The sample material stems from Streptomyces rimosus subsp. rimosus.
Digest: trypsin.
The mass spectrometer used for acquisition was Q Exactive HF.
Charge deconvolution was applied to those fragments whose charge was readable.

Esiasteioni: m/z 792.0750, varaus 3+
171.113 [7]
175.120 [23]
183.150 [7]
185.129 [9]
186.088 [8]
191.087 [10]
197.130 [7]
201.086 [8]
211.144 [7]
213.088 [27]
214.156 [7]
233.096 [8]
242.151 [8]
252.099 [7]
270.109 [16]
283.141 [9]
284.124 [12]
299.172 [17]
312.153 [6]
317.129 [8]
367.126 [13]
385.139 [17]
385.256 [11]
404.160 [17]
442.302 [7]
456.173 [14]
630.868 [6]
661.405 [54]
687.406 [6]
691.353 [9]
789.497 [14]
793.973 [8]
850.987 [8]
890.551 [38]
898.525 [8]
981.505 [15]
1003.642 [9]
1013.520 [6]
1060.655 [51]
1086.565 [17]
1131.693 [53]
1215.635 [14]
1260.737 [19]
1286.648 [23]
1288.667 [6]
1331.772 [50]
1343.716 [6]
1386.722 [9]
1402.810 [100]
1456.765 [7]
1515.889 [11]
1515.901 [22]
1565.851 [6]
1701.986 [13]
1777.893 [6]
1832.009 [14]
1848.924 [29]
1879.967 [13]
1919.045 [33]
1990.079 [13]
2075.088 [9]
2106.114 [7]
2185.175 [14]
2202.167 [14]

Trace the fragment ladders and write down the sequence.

The precursor appears at m/z 792.0750 with charge 3+; its neutral mass is 2373.203 Da.

Reading from the C-terminal end, the y series starts at water plus a proton (19.018):
y1 175.120: +156.102 = R
y(n) 661.405: +486.285 = a stretch that the mass alone does not identify
y(n) 789.497: +128.092 = K
y(n) 890.551: +101.054 = T
y(n) 1003.642: +113.091 = L/I
y(n) 1060.655: +57.013 = G
y(n) 1131.693: +71.038 = A
y(n) 1260.737: +129.044 = E
y(n) 1331.772: +71.035 = A
y(n) 1402.810: +71.038 = A
y(n) 1515.889: +113.079 = L/I
y(n) 1832.009: +316.120 = perhaps C(+57.02) + R (order unknown)
y(n) 1919.045: +87.036 = S
y(n) 1990.079: +71.034 = A
y(n) 2202.167: +212.088 = perhaps D + P (order unknown)
Delta mass, final y ion to intact peptide (MH+): 172.04 = perhaps D + G (order unknown)

Take a proton (1.007) as the start and read the b series from the N-terminus:
b(n) 270.109: +269.102 = a stretch that the mass alone does not identify
b(n) 385.139: +115.030 = D
b(n) 456.173: +71.034 = A

From b 270.109, y 2202.167 and the neutral mass: 97.06 = P

Combined: [gap 172.04]PDAS[gap 316.120]LAAEAGLTK[gap 486.285]R. These steps give only the mass of each gap. Leu and Ile weigh the same, so both are written L.

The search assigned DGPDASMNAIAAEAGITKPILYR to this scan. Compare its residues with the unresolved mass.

The gap of 172.04 is DG, calculated 172.048.
The gap of 316.120 is MNA, calculated 316.121.
The gap of 486.285 is PILY, calculated 486.284.
Total: 2373.200 Da calculated, 2373.203 Da from the precursor.

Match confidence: confident
Assignments: y1 175.12; y5 661.41; y6 789.50; y7 890.55; y8 1003.64; y9 1060.66; y10 1131.69; y11 1260.74; y11^2 630.87; y12 1331.77; y13 1402.81; y14 1515.89; y15^2 793.97; y16^2 850.99; y17 1832.01; y18 1919.05; y19 1990.08; y21 2202.17; b3 270.11; b4 385.14; b5 456.17; b3-H2O 252.10; b4-H2O 367.13; internal-GI 171.11; internal-PI-CO 183.15; internal-AI 185.13; internal-NA 186.09; internal-AE 201.09; internal-PI 211.14; internal-PD 213.09; internal-AGI 242.15; internal-PDA 284.12; internal-NAI 299.17; internal-MNA 317.13; internal-ASMN 404.16